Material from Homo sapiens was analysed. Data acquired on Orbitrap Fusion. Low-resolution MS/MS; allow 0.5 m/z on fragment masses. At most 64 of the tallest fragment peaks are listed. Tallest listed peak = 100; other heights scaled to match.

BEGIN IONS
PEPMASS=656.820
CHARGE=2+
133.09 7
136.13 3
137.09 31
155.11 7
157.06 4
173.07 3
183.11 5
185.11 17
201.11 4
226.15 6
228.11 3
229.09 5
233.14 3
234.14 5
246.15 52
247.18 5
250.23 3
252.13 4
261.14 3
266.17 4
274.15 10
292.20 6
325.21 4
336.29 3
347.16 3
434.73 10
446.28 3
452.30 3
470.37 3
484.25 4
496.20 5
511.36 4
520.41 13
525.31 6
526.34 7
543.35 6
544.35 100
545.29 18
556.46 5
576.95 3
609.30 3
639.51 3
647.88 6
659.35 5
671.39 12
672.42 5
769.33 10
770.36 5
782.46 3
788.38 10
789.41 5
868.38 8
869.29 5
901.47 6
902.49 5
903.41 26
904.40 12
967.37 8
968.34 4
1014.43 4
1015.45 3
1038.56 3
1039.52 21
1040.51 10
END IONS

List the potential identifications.
C[Carbamidomethyl]LK[Label:13C(6)15N(2)]DEDPYVR[Label:13C(6)15N(4)] (99%)

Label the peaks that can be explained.
133.09 a1, 136.13 imm. Y, 185.11 y1, 246.15 a2, 266.17 y2-H2O, 274.15 b2, 452.30 y7^2, 520.41 y8^2, 525.31 b4, 526.34 y4-H2O, 544.35 y4, 545.29 y4 isotope, 647.88 p-H2O^2, 659.35 y5, 769.33 b6, 788.38 y6, 789.41 y6 isotope, 903.41 y7, 904.40 y7 isotope, 1039.52 y8, 1040.51 y8 isotope

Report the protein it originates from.
AP-1 complex subunit beta-1 (AP1B1, Q10567), residues 129 to 138 (not unique: other genes encoding it, 1).

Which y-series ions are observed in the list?
y1, y4, y5, y6, y7 and y8.

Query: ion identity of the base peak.
You are looking at y4 at m/z 544.35, which corresponds to the last 4 residues (PYVR), charge 1+.